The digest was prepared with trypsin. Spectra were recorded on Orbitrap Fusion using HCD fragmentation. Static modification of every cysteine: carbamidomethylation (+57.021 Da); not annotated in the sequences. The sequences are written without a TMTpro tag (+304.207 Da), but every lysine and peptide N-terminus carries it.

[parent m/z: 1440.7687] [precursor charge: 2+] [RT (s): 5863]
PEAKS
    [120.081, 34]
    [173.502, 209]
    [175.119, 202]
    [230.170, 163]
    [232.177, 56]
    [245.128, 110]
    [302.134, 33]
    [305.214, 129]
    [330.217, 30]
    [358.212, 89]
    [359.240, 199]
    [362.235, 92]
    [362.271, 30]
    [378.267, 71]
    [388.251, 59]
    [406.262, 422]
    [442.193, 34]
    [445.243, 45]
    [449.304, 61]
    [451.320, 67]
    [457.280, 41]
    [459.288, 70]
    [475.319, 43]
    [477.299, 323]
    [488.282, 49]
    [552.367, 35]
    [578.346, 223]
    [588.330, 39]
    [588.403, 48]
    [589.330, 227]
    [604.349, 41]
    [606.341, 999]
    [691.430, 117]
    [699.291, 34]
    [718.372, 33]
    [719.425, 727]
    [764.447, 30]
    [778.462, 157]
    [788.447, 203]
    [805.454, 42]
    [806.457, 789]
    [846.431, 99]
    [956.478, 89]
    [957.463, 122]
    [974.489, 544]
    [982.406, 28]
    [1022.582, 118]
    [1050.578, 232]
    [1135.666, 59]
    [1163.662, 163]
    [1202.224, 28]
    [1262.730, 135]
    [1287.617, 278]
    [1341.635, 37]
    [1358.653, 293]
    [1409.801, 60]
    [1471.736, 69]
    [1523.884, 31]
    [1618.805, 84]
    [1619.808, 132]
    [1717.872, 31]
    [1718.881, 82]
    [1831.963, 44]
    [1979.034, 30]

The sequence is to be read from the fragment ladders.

The 2+ precursor at m/z 1440.7687 corresponds to a neutral mass of 2879.523 Da.

The y-ion series, read from the C-terminus, with a start of 19.018 (water plus a proton):
y1 175.119: +156.101 = R
y3 359.240: +184.121 = perhaps A + L/I (order unknown)
y4 488.282: +129.042 = E
y5 589.330: +101.048 = T
y6 718.372: +129.042 = E
y? 846.431: +128.059 = perhaps Q, or A + G (order unknown)
y? 974.489: +128.058 = Q
y? 1287.617: +313.128 = a gap, not read here
y? 1358.653: +71.036 = A
y? 1471.736: +113.083 = L/I
y? 1618.805: +147.069 = F
y? 1717.872: +99.067 = V
From the last y ion to the intact peptide (MH+): 1162.66 = a gap, not read here

b series from the N-terminal end, starting value H+ (1.007):
b1 406.262: +405.255 = T with the terminal +304.21
b2 477.299: +71.037 = A
b3 606.341: +129.042 = E
b4 719.425: +113.084 = L/I
b5 806.457: +87.032 = S
b7 1050.578: +244.121 = perhaps F + P, or L/I + M (order unknown)
b8 1163.662: +113.084 = L/I
b9 1262.730: +99.068 = V
b10 1409.801: +147.071 = F

What the steps support is TAELS{244.121}LVFLA{313.128}Q{128.059}ETE{184.121}R; they leave the rest open. Each L may be isoleucine.

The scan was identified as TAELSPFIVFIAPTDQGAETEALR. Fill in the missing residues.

PF accounts for the 244.121 gap (calc. 244.121).
PTD accounts for the 313.128 gap (calc. 313.127).
GA accounts for the 128.059 gap (calc. 128.059).
AL accounts for the 184.121 gap (calc. 184.121).
Its calculated mass is 2879.524 Da, and the precursor gives 2879.523.

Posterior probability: 99%
Fragment matches:
120.081	imm F
175.119	y1+
245.128	int. PF
302.134	int. AET
305.214	intact tag
358.212	int. PFI
359.240	y3+
378.267	a1+
406.262	b1+
442.193	int. PTDQ
445.243	int. LSPF
449.304	a2+
457.280	int. PFIV
459.288	b2-H2O+
477.299	b2+
488.282	y4+
578.346	a3+
588.330	b3-H2O+
589.330	y5+
604.349	int. PFIVF
606.341	b3+
691.430	a4+
718.372	y6+
719.425	b4+
778.462	a5+
788.447	b5-H2O+
806.457	b5+
846.431	y8+
956.478	y9-H2O+
957.463	y9-NH3+
974.489	y9+
1022.582	a7+
1050.578	b7+
1135.666	a8+
1163.662	b8+
1262.730	b9+
1287.617	y12+
1341.635	y13-NH3+
1358.653	y13+
1409.801	b10+
1471.736	y14+
1618.805	y15+
1619.808	y15+ M+1
1717.872	y16+